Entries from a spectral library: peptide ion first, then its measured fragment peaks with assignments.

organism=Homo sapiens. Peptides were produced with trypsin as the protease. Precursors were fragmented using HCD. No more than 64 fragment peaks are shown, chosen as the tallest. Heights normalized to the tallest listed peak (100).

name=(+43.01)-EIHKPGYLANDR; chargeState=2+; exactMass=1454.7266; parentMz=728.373
mz	intensity	label
102.055	2	immonium E
110.072	45	immonium H
129.102	10
136.076	2	immonium Y
147.113	2
158.092	2	y1-NH3
166.061	2
173.056	4	b1
175.119	16	y1
215.139	5
223.155	2	int IH-CO
248.150	3
251.150	6	int IH
266.161	22	int HK
300.156	2
304.161	5
337.186	2
362.184	2
378.178	3
379.245	4	int IHK
380.194	7
383.204	3
395.203	4	a3
406.172	3
423.198	14	b3
447.725	6
490.278	3
508.287	5
517.275	4	y9++
534.266	3	b4-NH3
551.294	10	b4
585.804	6	y10++
609.298	6
619.800	3
642.345	3	y11++
662.820	5
685.377	4
696.840	2
697.867	2
698.367	2
705.842	2
706.866	7
711.354	2
718.334	12
718.833	13
719.852	9	precursor-NH3++
731.334	2
748.372	2
808.395	4	y7
857.443	3
858.451	5
859.441	3
862.374	2
877.422	2
888.428	3	y8-NH3
905.447	100	y8
986.504	3
1006.460	2
1033.542	15	y9
1101.536	3
1150.500	2
1170.608	3	y10
1194.521	3
1196.496	2
//
How sure: 99%

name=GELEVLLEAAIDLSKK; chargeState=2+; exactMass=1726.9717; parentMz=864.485
mz	intensity	label
110.071	13
120.080	32
129.102	38	y1-H2O
130.086	12	y1-NH3
136.075	14
141.065	6
147.112	13	y1
159.075	14	a2
159.091	11
173.127	14	int LS-CO
175.118	15
183.112	14	int LS-H2O
187.070	69	b2
197.127	12
199.179	10	int LL-CO
201.122	22	int LS
215.138	16	int EL-CO
216.132	26	int SK
227.174	11	int LL
229.116	20	int EV
241.117	11
243.132	74	int EL
254.148	9
255.132	9
275.207	11	y2
286.138	12
300.153	78	b3
316.112	10
342.200	36	int LEV
354.200	13
362.237	26	y3
366.165	10
369.174	9
371.188	9	int AAID
397.171	9
399.223	10
411.182	17	b4-H2O
413.236	12	int AIDL
429.193	43	b4
475.321	51	y4
482.307	10
483.240	17
497.256	17
500.276	17
510.249	17	b5-H2O
528.264	28	b5
542.278	10
554.299	6
590.347	42	y5
596.326	19
613.331	16
641.346	23	b6
682.328	6
703.429	23	y6
726.407	17
768.423	16
774.467	38	y7
845.500	65	y8
956.539	24	y9-H2O
974.546	100	y9
1087.625	92	y10
1200.714	91	y11
1299.784	27	y12
1429.829	10
//
How sure: 99%

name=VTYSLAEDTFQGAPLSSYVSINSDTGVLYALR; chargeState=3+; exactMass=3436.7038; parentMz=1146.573
mz	intensity	label
120.081	13	immonium F
136.075	22	immonium Y
158.092	6	y1-NH3
173.128	7	a2
175.119	53	y1
183.149	12	int PL-CO
201.123	4	b2
202.082	4	int NS
211.144	12	int PL
223.107	5	int YS-CO
251.102	26	int YS
263.139	86	int YV
279.097	20
280.165	5	int PLS-H2O
288.203	45	y2
298.176	16	int PLS
320.123	4
349.188	13
359.240	100	y3
359.285	5
367.161	19
426.166	6
447.227	6
518.268	7
522.303	96	y4
528.284	17
530.265	6
546.298	4	b5-H2O
548.273	7	int PLSSY
625.335	13
635.387	80	y5
635.481	5
647.339	18	int PLSSYV
734.461	4	y6
746.366	5	b7-H2O
764.379	5	b7
779.409	14
791.480	30	y7
829.452	4
879.408	6	b8
892.535	25	y8
893.524	5
926.476	7
949.472	4
962.485	5
980.452	7	b9
1007.553	18	y9
1028.050	4	y19++
1030.478	4
1094.593	33	y10
1110.530	5
1191.607	19	y11-NH3
1192.572	5
1208.623	65	y11
1255.583	5	b11
1293.630	7
1321.713	5	y12
1365.641	16	b13-H2O
1366.626	11	b13-NH3
1383.641	15	b13
1385.664	6
1408.734	27	y13
1410.755	7
3240.221	5
//
How sure: 99%

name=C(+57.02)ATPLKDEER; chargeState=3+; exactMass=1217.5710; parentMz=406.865
mz	intensity	label
181.096	6
183.114	5
183.149	28	int PL-CO
185.165	8
187.054	12
201.122	5
204.080	48	a2
211.144	7	int PL
214.156	5
229.116	10
232.074	13	b2
233.164	14
234.123	7
244.165	6
245.145	5
249.160	5
251.150	13
263.138	26
269.125	7
272.168	7
296.157	13	y7+++
304.160	44	y2
322.913	87
333.124	15	b3
338.667	12	y5++
343.207	8
349.694	54
393.185	7
395.518	10
395.847	12
398.210	33
400.862	12	precursor-H2O+++
401.192	15	precursor-NH3+++
401.728	8
424.291	15
433.203	39	y3
443.734	89	y7++
453.205	12
456.253	14
457.251	55
485.252	7	y8-H2O++
494.257	52	y8++
497.243	8
521.249	59
522.260	8
535.772	7
540.451	14
548.229	100	y4
552.762	8
561.323	15
570.336	15
572.274	24
634.333	16
644.390	10
676.322	76	y5
698.368	11
789.403	45	y6
886.469	12
//
How sure: 99%